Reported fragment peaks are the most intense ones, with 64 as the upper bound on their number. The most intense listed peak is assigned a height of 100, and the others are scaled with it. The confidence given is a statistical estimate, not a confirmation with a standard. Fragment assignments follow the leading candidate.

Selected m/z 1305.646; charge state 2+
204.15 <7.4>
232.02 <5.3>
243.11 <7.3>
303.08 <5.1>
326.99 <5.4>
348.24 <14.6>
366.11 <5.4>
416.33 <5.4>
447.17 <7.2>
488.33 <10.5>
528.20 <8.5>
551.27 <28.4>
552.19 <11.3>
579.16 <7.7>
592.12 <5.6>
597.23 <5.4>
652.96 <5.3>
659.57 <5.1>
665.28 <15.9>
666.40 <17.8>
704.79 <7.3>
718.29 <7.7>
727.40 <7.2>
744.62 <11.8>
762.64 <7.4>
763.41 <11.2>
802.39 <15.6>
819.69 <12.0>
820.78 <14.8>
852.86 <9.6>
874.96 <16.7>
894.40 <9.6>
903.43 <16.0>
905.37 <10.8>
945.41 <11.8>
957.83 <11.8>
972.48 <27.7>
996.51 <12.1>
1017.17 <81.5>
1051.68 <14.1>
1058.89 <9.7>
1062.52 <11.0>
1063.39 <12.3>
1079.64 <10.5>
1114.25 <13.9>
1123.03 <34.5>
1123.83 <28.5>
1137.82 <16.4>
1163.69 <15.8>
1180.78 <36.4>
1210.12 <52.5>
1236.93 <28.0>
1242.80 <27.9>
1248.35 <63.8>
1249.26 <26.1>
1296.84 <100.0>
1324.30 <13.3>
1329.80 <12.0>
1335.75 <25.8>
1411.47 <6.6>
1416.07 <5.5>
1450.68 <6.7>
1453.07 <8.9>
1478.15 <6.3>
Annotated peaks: 348.24 -> b3-H2O+ | 366.11 -> b3+ | 551.27 -> y5+ | 552.19 -> y5+ 13C | 659.57 -> y12-H2O++ | 665.28 -> b6+ | 666.40 -> y6+ | 802.39 -> b7+ | 903.43 -> b8+ | 905.37 -> y16++ | 1114.25 -> y20-H2O++ | 1123.03 -> y20++ | 1137.82 -> y10+ | 1180.78 -> y21++ | 1296.84 -> precursor-H2O++ | 1335.75 -> y12+ | 1450.68 -> y13+
Peptide: HLDGIEHTKEDVVTEQIDFSAAR [0.99]
PTMs: none; Elemental formula: C112H176N32O40; Backbone bonds with an ion: 10 of 22; Species: Mus musculus; Precursor neutral mass: 2609.277 Da; Order taken from the database: H1-L2, G4-E6, K9-E10, T14-I17, F19-R23

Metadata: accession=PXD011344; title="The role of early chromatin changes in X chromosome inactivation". The origin of the sample is Mus musculus. Sample details: strain: TX1072 female embryonic stem cell line or derived clone; material: embryonic stem cell nuclear extract; extract: anti-FLAG immunoprecipitation, on-bead digest. Enzyme used for proteolysis: trypsin. Which instrument and fragmentation? Orbitrap Fusion and HCD. Low-resolution MS/MS; allow 0.5 m/z on fragment masses.